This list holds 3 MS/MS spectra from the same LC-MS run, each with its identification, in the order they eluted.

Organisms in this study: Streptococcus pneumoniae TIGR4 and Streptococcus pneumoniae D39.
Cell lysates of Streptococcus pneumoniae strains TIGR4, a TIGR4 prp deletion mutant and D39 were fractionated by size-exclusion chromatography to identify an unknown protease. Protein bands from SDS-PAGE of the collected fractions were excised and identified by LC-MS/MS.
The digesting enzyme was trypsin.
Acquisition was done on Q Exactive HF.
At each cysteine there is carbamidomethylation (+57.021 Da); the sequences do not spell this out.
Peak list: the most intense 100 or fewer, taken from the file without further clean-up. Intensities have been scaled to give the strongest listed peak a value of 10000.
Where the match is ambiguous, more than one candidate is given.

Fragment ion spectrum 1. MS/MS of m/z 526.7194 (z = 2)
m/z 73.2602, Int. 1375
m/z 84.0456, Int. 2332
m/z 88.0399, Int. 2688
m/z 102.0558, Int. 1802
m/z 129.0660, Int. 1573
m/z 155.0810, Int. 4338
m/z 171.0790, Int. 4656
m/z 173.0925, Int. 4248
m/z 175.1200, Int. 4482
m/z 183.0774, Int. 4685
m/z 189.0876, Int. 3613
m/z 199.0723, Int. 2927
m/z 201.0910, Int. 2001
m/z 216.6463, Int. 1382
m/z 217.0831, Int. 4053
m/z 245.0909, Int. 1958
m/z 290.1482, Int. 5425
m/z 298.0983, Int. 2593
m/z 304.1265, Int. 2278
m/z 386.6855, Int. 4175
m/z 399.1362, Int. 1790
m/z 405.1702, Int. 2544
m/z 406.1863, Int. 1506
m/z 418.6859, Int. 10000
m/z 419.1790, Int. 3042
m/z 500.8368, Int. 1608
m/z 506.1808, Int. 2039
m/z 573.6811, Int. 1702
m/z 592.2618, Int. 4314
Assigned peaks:
  175.1200 y1 +R
  592.2618 y5
  418.6859 y7 2+ +PM[Oxidation]
  217.0831 b2 +TD
  386.6855 y7-CH4SO 2+
  199.0723 b2-H2O
  189.0876 a2
  84.0456 imm. E-H2O
  88.0399 imm. D
  102.0558 imm. E
Peptide call: TDPM[Oxidation]SNSER [highly likely]

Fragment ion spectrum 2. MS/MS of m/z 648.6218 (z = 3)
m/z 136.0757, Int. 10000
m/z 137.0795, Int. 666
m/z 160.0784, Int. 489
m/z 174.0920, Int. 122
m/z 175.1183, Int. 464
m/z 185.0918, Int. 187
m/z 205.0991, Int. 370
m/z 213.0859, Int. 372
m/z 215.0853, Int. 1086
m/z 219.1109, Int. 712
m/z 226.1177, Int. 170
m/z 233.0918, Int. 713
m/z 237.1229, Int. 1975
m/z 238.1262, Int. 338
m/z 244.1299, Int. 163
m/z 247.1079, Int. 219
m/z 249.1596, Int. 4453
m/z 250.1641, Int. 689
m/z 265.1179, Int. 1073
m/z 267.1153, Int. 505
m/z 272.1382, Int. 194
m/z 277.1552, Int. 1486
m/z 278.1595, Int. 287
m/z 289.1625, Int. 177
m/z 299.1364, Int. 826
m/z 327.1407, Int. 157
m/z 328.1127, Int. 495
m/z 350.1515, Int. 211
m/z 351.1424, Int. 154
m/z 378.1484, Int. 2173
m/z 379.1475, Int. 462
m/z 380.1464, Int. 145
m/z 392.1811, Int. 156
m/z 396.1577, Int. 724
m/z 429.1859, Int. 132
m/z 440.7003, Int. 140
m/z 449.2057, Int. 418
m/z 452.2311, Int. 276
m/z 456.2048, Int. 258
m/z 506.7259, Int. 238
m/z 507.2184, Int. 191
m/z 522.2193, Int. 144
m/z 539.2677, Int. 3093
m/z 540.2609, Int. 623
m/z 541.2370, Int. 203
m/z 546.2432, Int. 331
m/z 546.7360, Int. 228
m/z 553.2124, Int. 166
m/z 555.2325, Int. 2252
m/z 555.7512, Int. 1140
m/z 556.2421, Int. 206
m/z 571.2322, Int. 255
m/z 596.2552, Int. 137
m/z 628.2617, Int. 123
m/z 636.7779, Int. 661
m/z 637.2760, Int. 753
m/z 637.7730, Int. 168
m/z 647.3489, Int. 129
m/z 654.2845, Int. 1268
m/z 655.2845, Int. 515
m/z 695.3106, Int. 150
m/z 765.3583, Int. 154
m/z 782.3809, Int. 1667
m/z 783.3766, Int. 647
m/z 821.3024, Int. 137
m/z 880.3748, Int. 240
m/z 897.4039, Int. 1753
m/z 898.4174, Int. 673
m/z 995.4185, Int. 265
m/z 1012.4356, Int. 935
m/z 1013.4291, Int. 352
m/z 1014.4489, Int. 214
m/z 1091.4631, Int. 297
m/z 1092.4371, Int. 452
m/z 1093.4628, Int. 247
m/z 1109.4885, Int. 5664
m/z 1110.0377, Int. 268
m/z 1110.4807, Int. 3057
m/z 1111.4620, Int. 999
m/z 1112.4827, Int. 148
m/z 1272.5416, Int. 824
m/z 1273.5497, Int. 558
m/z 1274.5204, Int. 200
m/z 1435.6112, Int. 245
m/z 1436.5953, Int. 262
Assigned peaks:
  175.1183 y1 +R
  289.1625 y2 +N
  452.2311 y3 +Y
  539.2677 y4 +S
  654.2845 y5 +D
  782.3809 y6 +K
  897.4039 y7 +D
  449.2057 y7 2+
  1012.4356 y8 +D
  506.7259 y8 2+
  1109.4885 y9 +P
  1272.5416 y10 +Y
  636.7779 y10 2+
  1435.6112 y11 +Y
  277.1552 b2 +LY
  272.1382 y2-NH3
  765.3583 y6-NH3
  880.3748 y7-NH3
  440.7003 y7-NH3 2+
  995.4185 y8-NH3
  1091.4631 y9-H2O
  546.2432 y9-H2O 2+
  546.7360 y9-NH3 2+
  628.2617 y10-NH3 2+
  637.2760 b10-NH3 2+
  249.1596 a2
  185.0918 int. PD-CO
  213.0859 int. PD
  237.1229 int. TY-CO
  244.1299 int. DK
  247.1079 int. TY-H2O
  265.1179 int. TY
  328.1127 int. PDD
  378.1484 int. YMT-H2O
  396.1577 int. YMT
  136.0757 imm. Y
  137.0795 imm. Y 13C
  238.1262 int. TY-CO 13C
  250.1641 a2 13C
  278.1595 b2 13C
  637.7730 b10-NH3 2+ 13C
  655.2845 y5 13C
  1273.5497 y10 13C
Peptide call: LYMTYYPDDKDSYNR [almost certain]

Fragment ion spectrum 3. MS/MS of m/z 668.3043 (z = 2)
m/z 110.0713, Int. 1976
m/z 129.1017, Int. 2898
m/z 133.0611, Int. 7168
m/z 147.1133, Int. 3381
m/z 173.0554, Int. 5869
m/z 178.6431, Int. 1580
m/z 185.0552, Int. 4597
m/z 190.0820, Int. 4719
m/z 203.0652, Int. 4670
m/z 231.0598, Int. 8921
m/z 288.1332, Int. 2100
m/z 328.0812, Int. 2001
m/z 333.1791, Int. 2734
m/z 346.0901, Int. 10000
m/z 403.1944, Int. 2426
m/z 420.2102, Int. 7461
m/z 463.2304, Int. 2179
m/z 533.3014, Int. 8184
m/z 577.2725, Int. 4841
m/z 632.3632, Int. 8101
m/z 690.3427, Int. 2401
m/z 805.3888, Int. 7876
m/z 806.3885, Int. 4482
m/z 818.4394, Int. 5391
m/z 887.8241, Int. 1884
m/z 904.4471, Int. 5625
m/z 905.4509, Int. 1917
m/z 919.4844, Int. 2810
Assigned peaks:
  147.1133 y1 +K
  333.1791 y3 +GE
  420.2102 y4 +S
  533.3014 y5 +L
  632.3632 y6 +V
  818.4394 y7 +W
  919.4844 y8 +T
  231.0598 b2 +DD
  346.0901 b3 +D
  129.1017 y1-H2O
  328.0812 b3-H2O
  203.0652 a2
  288.1332 int. TW
Peptide call: DDDATWVLSGEK [almost certain]